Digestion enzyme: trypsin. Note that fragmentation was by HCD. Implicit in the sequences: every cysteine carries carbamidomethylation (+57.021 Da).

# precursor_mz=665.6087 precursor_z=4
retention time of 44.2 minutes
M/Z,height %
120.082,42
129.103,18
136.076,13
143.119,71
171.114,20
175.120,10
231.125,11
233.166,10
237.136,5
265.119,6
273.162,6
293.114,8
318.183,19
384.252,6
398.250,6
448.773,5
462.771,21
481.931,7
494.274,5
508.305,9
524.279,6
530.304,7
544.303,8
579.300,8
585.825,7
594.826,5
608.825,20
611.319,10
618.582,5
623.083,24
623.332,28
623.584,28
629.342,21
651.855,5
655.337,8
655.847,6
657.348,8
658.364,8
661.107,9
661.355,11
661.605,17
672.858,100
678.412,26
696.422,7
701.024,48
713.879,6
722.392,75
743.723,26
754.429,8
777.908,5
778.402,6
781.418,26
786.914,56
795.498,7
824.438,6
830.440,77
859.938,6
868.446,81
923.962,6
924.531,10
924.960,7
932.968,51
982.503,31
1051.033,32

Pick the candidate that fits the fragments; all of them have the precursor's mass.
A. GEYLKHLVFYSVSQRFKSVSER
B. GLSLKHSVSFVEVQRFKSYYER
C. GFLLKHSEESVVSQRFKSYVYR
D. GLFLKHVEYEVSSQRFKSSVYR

The answer is GLFLKHVEYEVSSQRFKSSVYR, option D. Count of matched b and y ions: 3 for A, 3 for B, 10 for C and 28 for D.

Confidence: secure
Annotation: y1 = 175.120 | y5 = 611.319 | y9²⁺ = 585.825 | y10²⁺ = 629.342 | y11²⁺ = 672.858 | y12²⁺ = 722.392 | y12³⁺ = 481.931 | y13²⁺ = 786.914 | y14²⁺ = 868.446 | y14³⁺ = 579.300 | y15²⁺ = 932.968 | y16²⁺ = 982.503 | y16³⁺ = 655.337 | y17²⁺ = 1051.033 | y17³⁺ = 701.024 | y18³⁺ = 743.723 | y19³⁺ = 781.418 | y20³⁺ = 830.440 | y20⁴⁺ = 623.083 | b2 = 171.114 | b3 = 318.183 | b6 = 696.422 | b7 = 795.498 | b7²⁺ = 398.250 | b8 = 924.531 | b8²⁺ = 462.771 | b9²⁺ = 544.303 | b10²⁺ = 608.825 | b11²⁺ = 658.364 | y12-NH3²⁺ = 713.879 | y13-H2O²⁺ = 777.908 | y13-NH3²⁺ = 778.402 | y14-NH3²⁺ = 859.938 | y15-H2O²⁺ = 923.962 | b6-H2O = 678.412 | a2 = 143.119 | precursor-H2O⁴⁺ = 661.107 | precursor-NH3⁴⁺ = 661.355 | internal-HV = 237.136 | internal-EY-CO = 265.119 | internal-EY = 293.114 | internal-KHVE = 494.274 | imm(F) = 120.082 | imm(Y) = 136.076 | y20⁴⁺+i = 623.332 | y20⁴⁺+2i = 623.584 | precursor-NH3⁴⁺+i = 661.605